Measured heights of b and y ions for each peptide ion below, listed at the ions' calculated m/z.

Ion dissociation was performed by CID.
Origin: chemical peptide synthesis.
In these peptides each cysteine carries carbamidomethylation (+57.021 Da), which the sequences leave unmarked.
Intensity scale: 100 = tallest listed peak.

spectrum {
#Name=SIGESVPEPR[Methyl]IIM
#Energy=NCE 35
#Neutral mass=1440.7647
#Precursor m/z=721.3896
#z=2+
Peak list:
387.187|3.00 b(4)
573.288|21.00 b(6)
590.322|3.00 b(11) 2+
592.821|1.00 y(10) 2+
621.332|3.00 y(11) 2+
643.396|9.00 y(5)
646.864|10.00 b(12) 2+
772.439|1.00 y(6)
799.383|3.00 b(8)
869.491|100.00 y(7)
968.560|4.00 y(8)
1055.592|5.00 y(9)
1179.637|1.00 b(11)
1241.656|1.00 y(11)
}

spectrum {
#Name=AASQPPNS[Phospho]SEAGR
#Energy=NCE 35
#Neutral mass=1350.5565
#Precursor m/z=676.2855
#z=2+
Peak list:
230.114|1.00 b(3)
232.140|1.00 y(2)
303.178|2.00 y(3)
358.172|11.00 b(4)
432.220|2.00 y(4)
449.177|7.00 y(8) 2+
455.225|2.00 b(5)
497.703|37.01 y(9) 2+
519.252|3.00 y(5)
561.732|5.00 y(10) 2+
605.248|11.00 y(11) 2+
640.767|2.00 y(12) 2+
897.346|6.00 y(8)
994.399|100.00 y(9)
}

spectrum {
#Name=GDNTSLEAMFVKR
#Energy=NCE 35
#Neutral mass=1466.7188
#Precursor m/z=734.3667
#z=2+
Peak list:
440.739|2.00 y(7) 2+
475.178|14.00 b(5)
497.281|6.00 y(8) 2+
588.262|40.99 b(6)
705.856|25.00 y(12) 2+
717.305|29.00 b(7)
880.471|100.00 y(7)
993.555|47.00 y(8)
1066.451|6.00 b(10)
1293.614|4.00 b(12)
}

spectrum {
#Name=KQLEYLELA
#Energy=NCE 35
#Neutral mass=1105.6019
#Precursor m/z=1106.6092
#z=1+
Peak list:
370.245|1.00 b(3)
499.287|4.00 b(4)
662.351|7.00 b(5)
775.435|24.00 b(6)
904.477|45.00 b(7)
978.514|2.00 y(8)
1017.562|100.00 b(8)
}